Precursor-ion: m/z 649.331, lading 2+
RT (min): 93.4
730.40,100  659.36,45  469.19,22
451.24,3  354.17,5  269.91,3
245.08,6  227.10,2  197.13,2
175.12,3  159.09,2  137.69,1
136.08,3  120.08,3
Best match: [Gln->pyro-Glu]-QLEDVAGALGWR, high
PTMs: cyclisation to pyroglutamate on the N-terminus; Theoretical neutral mass: 1296.6463 Da; Protein match: NADP-dependent oxidoreductase domain-containing protein (CHLRE_06g294450v5, A0A2K3DQI7); Position in protein: 335-346; Protein's organism: Chlamydomonas reinhardtii; Observed mass: 1296.647 Da; Residues whose order the peaks leave open: Q1-E3, G7-W11
Peak labels: 175.12 -> y1+, 659.36 -> y6+, 730.40 -> y7+, 354.17 -> b3+, 469.19 -> b4+, 197.13 -> a2+, 245.08 -> internal ED, 159.09 -> immonium W

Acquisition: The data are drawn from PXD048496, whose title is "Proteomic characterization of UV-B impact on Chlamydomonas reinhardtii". The sample was prepared from Chlamydomonas reinhardtii. Conditions of this sample: material: cells, membrane-enriched pellet; treatment: UV-B; time: 16 h; medium: High Salt Medium. The protease here was trypsin. The data come from Q Exactive HF.